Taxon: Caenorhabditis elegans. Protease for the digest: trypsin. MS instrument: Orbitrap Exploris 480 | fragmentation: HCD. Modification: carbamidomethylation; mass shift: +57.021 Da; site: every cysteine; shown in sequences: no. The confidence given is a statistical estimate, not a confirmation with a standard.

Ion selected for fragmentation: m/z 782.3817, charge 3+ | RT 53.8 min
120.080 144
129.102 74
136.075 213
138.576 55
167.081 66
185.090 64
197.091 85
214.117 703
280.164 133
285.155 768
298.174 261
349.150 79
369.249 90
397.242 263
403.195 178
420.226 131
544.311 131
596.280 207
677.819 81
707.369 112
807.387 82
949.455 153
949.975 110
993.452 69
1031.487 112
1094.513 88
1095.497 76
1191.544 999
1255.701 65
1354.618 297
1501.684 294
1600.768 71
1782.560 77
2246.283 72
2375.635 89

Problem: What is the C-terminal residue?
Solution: Arginine, written R.

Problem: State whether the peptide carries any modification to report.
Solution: No, none to report.

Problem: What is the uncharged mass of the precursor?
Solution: A neutral mass of 2344.123 Da follows from (m/z − 1.00728) × 3.

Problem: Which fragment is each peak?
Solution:
  120.08 immonium F
  136.08 immonium Y
  167.08 internal PS-H2O
  185.09 internal PS
  197.09 b(2)-NH3
  214.12 b(2)
  280.16 internal PSL-H2O
  285.16 b(3)
  298.17 internal PSL
  349.15 internal NAY
  397.24 internal PSLV
  544.31 internal PSLVF
  596.28 y(10)^2
  677.82 y(11)^2
  807.39 y(6)
  949.46 y(16)^2
  993.45 y(8)
  1094.51 y(9)
  1191.54 y(10)
  1354.62 y(11)
  1501.68 y(12)
  1600.77 y(13)

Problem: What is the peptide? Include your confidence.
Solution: VNAYPSLVFYPTGEFYQGHR (confident)